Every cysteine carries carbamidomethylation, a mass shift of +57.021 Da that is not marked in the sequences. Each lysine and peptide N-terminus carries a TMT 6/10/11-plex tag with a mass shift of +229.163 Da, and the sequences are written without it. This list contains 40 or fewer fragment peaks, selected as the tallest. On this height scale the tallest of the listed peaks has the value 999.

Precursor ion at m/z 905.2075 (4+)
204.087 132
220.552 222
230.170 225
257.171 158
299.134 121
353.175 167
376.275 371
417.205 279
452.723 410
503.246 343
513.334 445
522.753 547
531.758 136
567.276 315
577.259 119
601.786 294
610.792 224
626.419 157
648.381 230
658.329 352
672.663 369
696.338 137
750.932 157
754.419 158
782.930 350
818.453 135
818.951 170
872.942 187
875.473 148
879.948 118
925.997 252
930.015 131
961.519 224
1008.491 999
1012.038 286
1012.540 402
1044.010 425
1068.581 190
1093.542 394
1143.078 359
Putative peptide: AEQM(+15.99)QATGASIVVAPCHNCHGGLEDIIHK
Confidence: very likely, 90%
Close rivals: none found
Mods: oxidation on M4; Calculated mass: 3616.7954 Da; Precursor mass error: +1.5 ppm; Share of listed intensity explained: 38%; Cleavages seen: 8 of 28; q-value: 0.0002; From protein: (Fe-S)-binding protein (DQK91_09065, A0A6P1ZGE9); Protein positions: 399-427
Peak identities: 1008.491 (y15^2+) | 513.334 (y2) | 1044.010 (y16^2+) | 1093.542 (y17^2+) | 376.275 (y1) | 672.663 (y15^3+) | 1143.078 (y18^2+) | 230.170 (cleaved tag) | 257.171 (y2^2+) | 626.419 (y3) | 696.338 (y16^3+) | 879.948 (y13^2+)

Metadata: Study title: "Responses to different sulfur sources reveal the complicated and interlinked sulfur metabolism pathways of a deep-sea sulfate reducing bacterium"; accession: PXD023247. The origin of the sample is Oceanidesulfovibrio marinus. Conditions of this sample: run type: fraction series; strain: CS1; material: cells. Peptides were produced with trypsin as the protease. Spectra were recorded on Q Exactive Plus using HCD fragmentation.